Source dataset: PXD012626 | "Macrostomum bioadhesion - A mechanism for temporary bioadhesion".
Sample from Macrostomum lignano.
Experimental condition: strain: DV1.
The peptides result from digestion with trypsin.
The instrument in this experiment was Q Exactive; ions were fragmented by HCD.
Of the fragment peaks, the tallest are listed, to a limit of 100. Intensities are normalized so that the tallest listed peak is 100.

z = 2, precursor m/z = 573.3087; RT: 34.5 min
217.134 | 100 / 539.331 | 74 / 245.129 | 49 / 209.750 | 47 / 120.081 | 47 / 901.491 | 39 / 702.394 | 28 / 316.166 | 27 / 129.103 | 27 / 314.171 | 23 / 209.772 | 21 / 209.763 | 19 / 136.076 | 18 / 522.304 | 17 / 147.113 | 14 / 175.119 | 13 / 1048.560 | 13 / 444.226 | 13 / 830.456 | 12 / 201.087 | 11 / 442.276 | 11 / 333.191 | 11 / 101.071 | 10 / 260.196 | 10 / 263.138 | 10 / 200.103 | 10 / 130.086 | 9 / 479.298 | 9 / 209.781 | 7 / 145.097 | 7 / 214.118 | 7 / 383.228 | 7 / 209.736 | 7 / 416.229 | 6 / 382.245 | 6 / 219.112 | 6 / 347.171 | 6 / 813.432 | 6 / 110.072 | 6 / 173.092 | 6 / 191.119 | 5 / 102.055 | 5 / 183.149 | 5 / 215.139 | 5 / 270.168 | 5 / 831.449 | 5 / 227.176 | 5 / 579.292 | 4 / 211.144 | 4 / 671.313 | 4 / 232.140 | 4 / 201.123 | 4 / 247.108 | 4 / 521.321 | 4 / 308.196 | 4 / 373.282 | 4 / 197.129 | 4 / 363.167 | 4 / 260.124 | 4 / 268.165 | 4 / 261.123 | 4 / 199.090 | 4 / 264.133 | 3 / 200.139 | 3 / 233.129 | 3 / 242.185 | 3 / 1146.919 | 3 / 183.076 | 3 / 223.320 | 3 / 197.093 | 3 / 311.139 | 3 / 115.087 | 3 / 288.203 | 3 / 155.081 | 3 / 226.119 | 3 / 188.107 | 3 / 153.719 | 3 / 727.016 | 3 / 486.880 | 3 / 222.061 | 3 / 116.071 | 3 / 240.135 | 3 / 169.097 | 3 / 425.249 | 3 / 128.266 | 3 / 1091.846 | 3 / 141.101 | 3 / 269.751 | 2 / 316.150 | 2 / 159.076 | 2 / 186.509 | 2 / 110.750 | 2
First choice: PFAQYPPLGR (0.99)
Modifications: none
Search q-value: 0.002
Precursor neutral mass: 1144.603 Da
Assignments:
Q immonium: 101.071
F immonium: 120.081
Y immonium: 136.076
y1+: 175.119
internal PL-CO: 183.149
internal FA-CO: 191.119
internal AQ: 200.103
internal PL: 211.144
a2+: 217.134
internal FA: 219.112
y2+: 232.140
internal YP-CO: 233.129
b2+: 245.129
internal YP: 261.123
internal PLG: 268.165
y5++: 270.168
internal PPL: 308.196
b3+: 316.166
internal FAQ: 347.171
internal AQY: 363.167
a4+: 416.229
y4-NH3+: 425.249
y4+: 442.276
b4+: 444.226
y5-NH3+: 522.304
y5+: 539.331
y6+: 702.394
y7-NH3+: 813.432
y7+: 830.456
y8+: 901.491
y9+: 1048.560